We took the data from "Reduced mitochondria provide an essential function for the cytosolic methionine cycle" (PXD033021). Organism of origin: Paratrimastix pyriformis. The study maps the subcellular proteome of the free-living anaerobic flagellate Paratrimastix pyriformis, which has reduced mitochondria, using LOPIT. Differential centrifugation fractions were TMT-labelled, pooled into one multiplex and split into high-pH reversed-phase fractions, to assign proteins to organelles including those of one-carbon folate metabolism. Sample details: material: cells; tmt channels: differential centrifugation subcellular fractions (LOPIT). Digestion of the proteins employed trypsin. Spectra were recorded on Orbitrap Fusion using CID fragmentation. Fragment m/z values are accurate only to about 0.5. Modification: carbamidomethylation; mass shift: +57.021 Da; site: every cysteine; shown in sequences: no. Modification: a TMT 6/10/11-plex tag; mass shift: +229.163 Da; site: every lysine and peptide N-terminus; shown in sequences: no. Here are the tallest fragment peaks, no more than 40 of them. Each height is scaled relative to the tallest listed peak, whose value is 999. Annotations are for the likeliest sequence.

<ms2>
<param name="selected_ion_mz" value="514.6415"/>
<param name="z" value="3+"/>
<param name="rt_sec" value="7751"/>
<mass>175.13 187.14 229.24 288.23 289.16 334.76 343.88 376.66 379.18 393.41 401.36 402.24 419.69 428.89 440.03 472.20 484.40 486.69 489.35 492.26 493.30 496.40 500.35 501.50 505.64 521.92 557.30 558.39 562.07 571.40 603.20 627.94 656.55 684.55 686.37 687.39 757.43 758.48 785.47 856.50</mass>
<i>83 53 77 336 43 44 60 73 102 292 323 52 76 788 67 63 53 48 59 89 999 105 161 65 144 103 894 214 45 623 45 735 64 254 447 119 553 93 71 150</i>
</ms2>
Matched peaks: 175.13 is y1 +R, 288.23 is y2 +L, 401.36 is y3 +L, 500.35 is y4 +V, 557.30 is y5 +G, 686.37 is y6 +E, 343.88 is y6 2+, 785.47 is y7 +V, 393.41 is y7 2+, 472.20 is b2 +IE, 757.43 is b5 +VGE, 379.18 is b5 2+, 856.50 is b6 +V, 428.89 is b6 2+, 493.30 is b7 2+ +E, 521.92 is b8 2+ +G, 627.94 is b10 2+ +VL, 684.55 is b11 2+ +L, 334.76 is y6-H2O 2+, 484.40 is b7-H2O 2+, 571.40 is b3 or b9 2+, 402.24 is y3 M+1, 501.50 is y4 M+1, 558.39 is y5 M+1, 687.39 is y6 M+1, 758.48 is b5 M+1
Top candidate: IEVGEVEGVLLR (0.99)
Theoretical neutral mass: 1540.9027 Da | Mass error: -0.1 ppm | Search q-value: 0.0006 | Protein match: Linear gramicidin synthase subunit C (PAPYR_2616, A0ABQ8UQN4) | Neutral mass: 1540.903 Da | Residues whose order the peaks leave open: I1-E2, V3-E5